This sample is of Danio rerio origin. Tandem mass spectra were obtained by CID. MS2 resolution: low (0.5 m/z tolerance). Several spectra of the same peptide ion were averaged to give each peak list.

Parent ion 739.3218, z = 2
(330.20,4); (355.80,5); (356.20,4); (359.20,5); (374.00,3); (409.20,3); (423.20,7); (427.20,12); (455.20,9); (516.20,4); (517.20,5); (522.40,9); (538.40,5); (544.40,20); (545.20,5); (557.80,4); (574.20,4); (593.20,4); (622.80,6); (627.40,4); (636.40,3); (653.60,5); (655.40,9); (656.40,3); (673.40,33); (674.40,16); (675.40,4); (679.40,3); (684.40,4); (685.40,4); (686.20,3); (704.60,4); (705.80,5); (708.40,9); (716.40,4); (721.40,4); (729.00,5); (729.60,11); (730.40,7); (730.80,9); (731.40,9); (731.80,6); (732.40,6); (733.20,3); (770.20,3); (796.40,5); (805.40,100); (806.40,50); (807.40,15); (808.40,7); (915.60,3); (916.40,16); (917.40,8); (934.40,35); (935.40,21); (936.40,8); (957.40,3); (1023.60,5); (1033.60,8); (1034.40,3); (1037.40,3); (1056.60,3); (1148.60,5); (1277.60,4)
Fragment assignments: 423.20 -> y3 +M[Oxidation]EK | 522.40 -> y4 +V | 708.40 -> y6 +DA | 805.40 -> y7 +P | 934.40 -> y8 +E | 1033.60 -> y9 +V | 1148.60 -> y10 +D | 1277.60 -> y11 +E | 330.20 -> b3 +AEE | 544.40 -> b5 +DV | 673.40 -> b6 +E | 916.40 -> y8-H2O | 427.20 -> b4-H2O | 655.40 -> b6-H2O | 1037.40 -> b10-H2O | 656.40 -> b6-H2O 13C | 674.40 -> b6 13C | 806.40 -> y7 13C | 917.40 -> y8-H2O 13C | 935.40 -> y8 13C | 1034.40 -> y9 13C
Candidates:
1. AEEDVEPDAVM[Oxidation]EK, firm
Elemental formula: C60H96N14O27S | Explained intensity: 63% | Cleavages seen: 8 of 12 | Order taken from the database: A1-E2, D8-A9, M11-K13